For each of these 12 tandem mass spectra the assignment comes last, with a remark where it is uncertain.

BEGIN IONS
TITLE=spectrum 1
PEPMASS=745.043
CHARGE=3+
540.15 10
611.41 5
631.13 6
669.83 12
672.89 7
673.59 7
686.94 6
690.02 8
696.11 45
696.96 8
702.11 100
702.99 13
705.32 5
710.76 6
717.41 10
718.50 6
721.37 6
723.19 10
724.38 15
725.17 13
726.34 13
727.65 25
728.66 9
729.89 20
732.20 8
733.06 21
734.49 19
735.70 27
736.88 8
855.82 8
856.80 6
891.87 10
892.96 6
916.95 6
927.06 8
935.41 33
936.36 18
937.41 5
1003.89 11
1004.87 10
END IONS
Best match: GAPHSASMVLSDKWNKPYSR as its M+2 isotope, probability 0.55
Precursor neutral mass: 2232.107 Da (M+2 peak)
Labelled peaks: 891.87 [y15++], 935.41 [y16++], 1003.89 [y17++], 702.11 [y18+++], 734.49 [b14++], 721.37 [b8-H2O]

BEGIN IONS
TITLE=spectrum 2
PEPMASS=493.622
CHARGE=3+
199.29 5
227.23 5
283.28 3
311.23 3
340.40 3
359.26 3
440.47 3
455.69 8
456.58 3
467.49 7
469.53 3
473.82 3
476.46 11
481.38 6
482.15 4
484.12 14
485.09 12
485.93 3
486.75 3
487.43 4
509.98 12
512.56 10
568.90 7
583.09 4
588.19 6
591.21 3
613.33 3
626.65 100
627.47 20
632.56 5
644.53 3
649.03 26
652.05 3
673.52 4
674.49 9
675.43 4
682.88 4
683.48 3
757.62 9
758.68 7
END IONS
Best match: QMKPRSYTKVLK, probability 0.30 or LIDILNPQNKPGR as its M+1 isotope, probability 0.25
The evidence is split between these peptides.
Precursor neutral mass: 1477.844 Da
Labelled peaks (top candidate): 359.26 [y3], 588.19 [y5]

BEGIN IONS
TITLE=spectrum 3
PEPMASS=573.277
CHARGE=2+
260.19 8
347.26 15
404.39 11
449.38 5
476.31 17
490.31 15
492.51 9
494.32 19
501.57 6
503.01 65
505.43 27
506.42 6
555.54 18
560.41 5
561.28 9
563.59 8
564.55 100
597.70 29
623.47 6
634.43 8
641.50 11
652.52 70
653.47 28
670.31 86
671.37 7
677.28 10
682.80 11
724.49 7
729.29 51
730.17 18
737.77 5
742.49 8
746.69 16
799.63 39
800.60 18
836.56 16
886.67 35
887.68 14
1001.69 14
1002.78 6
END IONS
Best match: SGN(deam)SFFTGSLK, probability 0.95
Precursor neutral mass: 1144.539 Da
Labelled peaks: 404.39 [y4], 505.43 [y5], 652.52 [y6], 799.63 [y7], 886.67 [y8], 1001.69 [y9], 501.57 [y9++], 260.19 [b3], 347.26 [b4], 494.32 [b5], 641.50 [b6], 742.49 [b7], 634.43 [y6-H2O], 492.51 [y9-H2O++], 476.31 [b5-H2O], 623.47 [b6-H2O], 724.49 [b7-H2O], 564.55 [precursor-H2O++], 506.42 [y5 M+1], 653.47 [y6 M+1], 800.60 [y7 M+1], 887.68 [y8 M+1], 1002.78 [y9 M+1]

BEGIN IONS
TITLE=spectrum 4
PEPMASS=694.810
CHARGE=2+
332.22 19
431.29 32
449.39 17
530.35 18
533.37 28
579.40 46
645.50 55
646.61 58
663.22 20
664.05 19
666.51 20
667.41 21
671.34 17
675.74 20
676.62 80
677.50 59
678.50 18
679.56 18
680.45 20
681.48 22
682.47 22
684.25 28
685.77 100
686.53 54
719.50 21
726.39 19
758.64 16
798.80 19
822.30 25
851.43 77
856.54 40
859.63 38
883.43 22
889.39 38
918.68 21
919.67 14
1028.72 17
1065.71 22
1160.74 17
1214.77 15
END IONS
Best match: PPEFGAAADGDADR, probability 0.99
Precursor neutral mass: 1387.605 Da
Labelled peaks: 533.37 [y5], 719.50 [y7], 431.29 [y9++], 918.68 [y10], 1065.71 [y11], 646.61 [y13++], 856.54 [b9], 1028.72 [b11], 1214.77 [b13], 685.77 [precursor-H2O++], 919.67 [y10 M+1]

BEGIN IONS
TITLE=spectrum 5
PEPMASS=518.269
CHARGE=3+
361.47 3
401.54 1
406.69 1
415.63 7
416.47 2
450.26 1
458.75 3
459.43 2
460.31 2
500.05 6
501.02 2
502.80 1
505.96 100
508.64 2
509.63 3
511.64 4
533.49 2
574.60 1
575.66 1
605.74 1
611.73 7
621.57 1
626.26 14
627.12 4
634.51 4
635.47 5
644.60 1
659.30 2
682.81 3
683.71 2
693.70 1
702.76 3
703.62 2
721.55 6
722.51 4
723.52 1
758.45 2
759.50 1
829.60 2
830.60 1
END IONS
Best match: KWLTDNASTEVASK as its M+3 isotope, probability 0.75 or KWLTDN(deam)ASTEVASK as its M+2 isotope, probability 0.20
The 1 Da shift has two readings: isotope or deamidation.
Precursor neutral mass: 1551.785 Da (M+3 peak)
Labelled peaks (top candidate): 634.51 [y6], 721.55 [y7], 361.47 [y7++], 509.63 [b9++]

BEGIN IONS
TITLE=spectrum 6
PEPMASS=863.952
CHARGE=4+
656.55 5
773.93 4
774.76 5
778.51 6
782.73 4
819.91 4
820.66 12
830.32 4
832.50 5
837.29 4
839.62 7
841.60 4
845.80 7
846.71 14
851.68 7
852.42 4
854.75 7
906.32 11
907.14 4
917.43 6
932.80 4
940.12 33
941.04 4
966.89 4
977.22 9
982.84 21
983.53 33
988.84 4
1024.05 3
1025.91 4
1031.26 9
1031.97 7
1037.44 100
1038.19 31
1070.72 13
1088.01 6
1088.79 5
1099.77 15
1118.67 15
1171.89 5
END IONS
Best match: VGSVYETAEELVELVTGKPMDTGLYLGHLTTK as its M+2 isotope, probability 0.60
Precursor neutral mass: 3451.779 Da (M+2 peak)
Labelled peaks: 656.55 [y6], 982.84 [y27+++]

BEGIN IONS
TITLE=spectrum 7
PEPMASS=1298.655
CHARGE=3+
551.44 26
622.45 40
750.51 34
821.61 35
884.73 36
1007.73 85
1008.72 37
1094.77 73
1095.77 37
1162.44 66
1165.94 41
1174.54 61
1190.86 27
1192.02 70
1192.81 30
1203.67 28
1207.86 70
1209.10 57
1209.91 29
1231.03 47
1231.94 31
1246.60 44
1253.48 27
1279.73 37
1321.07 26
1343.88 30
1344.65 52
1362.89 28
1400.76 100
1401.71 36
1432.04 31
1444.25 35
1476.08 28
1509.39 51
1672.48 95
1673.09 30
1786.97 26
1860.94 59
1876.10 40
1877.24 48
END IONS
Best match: AAGFTEEN(deam)GTLGDVIETVAGSDLVLLLISDAAQADNFR, probability 0.85 or AAGFTEENGTLGDVIETVAGSDLVLLLISDAAQADNFR as its M+1 isotope, probability 0.05
The 1 Da shift has two readings: isotope or deamidation.
Precursor neutral mass: 3892.943 Da
Labelled peaks (top candidate): 551.44 [y4], 622.45 [y5], 750.51 [y6], 1007.73 [y9], 1094.77 [y10], 1207.86 [y11], 1321.07 [y12], 1344.65 [b27++], 1400.76 [b28++], 1444.25 [b29++], 1672.48 [b34++], 1786.97 [b36++], 1190.86 [y11-NH3], 1165.94 [b24-H2O++], 821.61 [y7 or b8], 1008.72 [y9 M+1], 1095.77 [y10 M+1]

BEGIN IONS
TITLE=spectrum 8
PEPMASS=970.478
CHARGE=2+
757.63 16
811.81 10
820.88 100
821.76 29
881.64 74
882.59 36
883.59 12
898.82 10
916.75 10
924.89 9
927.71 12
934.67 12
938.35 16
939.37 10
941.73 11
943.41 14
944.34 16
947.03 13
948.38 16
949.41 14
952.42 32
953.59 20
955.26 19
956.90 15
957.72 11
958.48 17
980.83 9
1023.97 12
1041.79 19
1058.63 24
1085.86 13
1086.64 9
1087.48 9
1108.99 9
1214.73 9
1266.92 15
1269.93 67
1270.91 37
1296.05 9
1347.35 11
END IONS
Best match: WATAQDGTQVPISM(ox)VYR as its M+1 isotope, probability 0.50
Precursor neutral mass: 1938.941 Da (M+1 peak)
Labelled peaks: 881.64 [y7], 980.83 [y8], 1266.92 [y11], 1058.63 [b10], 882.59 [y7 M+1]

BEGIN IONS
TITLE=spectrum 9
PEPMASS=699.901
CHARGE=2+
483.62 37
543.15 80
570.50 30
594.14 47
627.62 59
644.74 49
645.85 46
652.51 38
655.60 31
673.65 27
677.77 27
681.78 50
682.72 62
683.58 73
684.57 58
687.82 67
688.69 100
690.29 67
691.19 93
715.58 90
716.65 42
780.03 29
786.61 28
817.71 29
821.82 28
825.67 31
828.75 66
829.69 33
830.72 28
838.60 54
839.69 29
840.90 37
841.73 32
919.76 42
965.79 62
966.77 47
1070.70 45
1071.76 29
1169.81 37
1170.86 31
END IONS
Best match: YGLVHIAAGDLLR as its M+1 isotope, probability 0.60
Precursor neutral mass: 1397.787 Da (M+1 peak)
Labelled peaks: 644.74 [y6], 715.58 [y7], 828.75 [y8], 965.79 [y9], 483.62 [y9++], 570.50 [b5], 683.58 [b6], 825.67 [b8], 716.65 [y7 M+1], 829.69 [y8 M+1], 966.77 [y9 M+1]

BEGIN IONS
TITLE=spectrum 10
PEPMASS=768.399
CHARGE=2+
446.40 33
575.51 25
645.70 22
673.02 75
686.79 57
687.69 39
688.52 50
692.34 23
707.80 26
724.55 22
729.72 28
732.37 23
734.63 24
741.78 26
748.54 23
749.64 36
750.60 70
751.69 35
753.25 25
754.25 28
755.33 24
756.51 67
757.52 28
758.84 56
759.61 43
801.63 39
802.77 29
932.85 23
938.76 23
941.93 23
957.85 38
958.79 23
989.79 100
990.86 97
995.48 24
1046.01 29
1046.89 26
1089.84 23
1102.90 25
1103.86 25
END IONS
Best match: VDSMIGMLLEGLEK as its M+1 isotope, probability 0.99
Protein's organism: Selaginella moellendorffii
Precursor neutral mass: 1534.783 Da (M+1 peak)
Labelled peaks: 446.40 [y4], 575.51 [y5], 688.52 [y6], 801.63 [y7], 989.79 [y9], 1102.90 [y10], 758.84 [precursor-H2O++]

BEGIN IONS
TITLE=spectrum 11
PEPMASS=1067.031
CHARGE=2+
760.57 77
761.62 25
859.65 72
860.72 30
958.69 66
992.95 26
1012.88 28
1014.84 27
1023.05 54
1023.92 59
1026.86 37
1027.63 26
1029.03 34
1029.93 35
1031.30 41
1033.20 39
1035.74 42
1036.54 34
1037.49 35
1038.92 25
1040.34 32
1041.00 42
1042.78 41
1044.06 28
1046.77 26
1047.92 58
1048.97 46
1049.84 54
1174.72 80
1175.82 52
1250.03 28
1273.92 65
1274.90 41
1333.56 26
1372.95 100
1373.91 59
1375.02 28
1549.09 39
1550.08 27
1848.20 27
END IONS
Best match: HFALDSSGEMVVVGLQNSNK as its M+1 isotope, probability 0.80
Precursor neutral mass: 2132.047 Da (M+1 peak)
Labelled peaks: 760.57 [y7], 859.65 [y8], 958.69 [y9], 1549.09 [y15], 1848.20 [y18], 1174.72 [b11], 1273.92 [b12], 1372.95 [b13], 761.62 [y7 M+1], 860.72 [y8 M+1], 1175.82 [b11 M+1], 1274.90 [b12 M+1], 1373.91 [b13 M+1], 1550.08 [y15 M+1]

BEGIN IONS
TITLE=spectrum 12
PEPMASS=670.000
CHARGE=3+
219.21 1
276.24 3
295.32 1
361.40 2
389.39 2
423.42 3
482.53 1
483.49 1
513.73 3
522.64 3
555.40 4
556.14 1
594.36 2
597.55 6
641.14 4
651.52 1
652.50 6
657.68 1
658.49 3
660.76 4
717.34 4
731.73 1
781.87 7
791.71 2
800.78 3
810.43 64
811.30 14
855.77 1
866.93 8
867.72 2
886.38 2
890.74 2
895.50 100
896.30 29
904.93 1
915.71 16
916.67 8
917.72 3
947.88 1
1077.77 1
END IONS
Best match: SMGLGEN(deam)DLSIVSFHSVSK, probability 0.70
Precursor neutral mass: 2006.978 Da
Labelled peaks: 781.87 [y14++], 810.43 [y15++], 866.93 [y16++], 895.50 [y17++], 597.55 [y17+++], 641.14 [y18+++], 276.24 [b3]

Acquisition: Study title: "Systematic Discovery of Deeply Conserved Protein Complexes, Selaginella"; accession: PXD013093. The sample was prepared from Selaginella moellendorffii. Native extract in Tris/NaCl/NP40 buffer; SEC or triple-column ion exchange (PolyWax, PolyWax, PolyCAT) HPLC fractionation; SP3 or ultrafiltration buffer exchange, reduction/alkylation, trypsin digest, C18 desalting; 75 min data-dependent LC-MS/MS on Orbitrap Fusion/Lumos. Protease used: trypsin. Data acquired on Orbitrap Fusion Lumos. MS2 resolution: low (0.5 m/z tolerance).